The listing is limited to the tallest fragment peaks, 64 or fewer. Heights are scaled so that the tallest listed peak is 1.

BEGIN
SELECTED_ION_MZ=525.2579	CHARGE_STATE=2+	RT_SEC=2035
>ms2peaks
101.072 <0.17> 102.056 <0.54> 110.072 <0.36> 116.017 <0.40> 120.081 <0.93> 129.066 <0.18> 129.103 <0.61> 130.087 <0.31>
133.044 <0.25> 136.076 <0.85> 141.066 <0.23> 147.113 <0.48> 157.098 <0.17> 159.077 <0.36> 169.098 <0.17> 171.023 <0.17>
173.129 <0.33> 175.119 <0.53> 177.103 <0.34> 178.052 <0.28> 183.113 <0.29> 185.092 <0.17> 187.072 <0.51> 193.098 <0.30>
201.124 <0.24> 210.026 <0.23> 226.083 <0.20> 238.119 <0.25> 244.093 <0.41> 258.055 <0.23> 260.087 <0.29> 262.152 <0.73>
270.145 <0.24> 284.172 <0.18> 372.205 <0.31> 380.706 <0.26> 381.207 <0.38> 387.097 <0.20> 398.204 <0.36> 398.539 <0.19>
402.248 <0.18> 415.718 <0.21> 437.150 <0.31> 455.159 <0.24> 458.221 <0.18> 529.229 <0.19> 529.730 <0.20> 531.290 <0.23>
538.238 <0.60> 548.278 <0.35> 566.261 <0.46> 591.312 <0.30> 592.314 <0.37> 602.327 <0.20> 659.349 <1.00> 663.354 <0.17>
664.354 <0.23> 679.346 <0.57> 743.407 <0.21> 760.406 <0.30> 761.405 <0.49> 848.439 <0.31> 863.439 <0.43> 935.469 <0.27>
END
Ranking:
#1 GEGFGAEVQR - 99%
PTMs: none
Share of listed intensity explained: 26%
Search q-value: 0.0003
Ion assignments: Q immonium 101.072, E immonium 102.056, F immonium 120.081, a2 159.077, y1 175.119, b2 187.072, b3-H2O 226.083, b3 244.093, y3 402.248, y4 531.290, y5 602.327, y6 659.349, y8 863.439

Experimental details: Protease for the digest: trypsin. MS instrument: Q Exactive | fragmentation: HCD.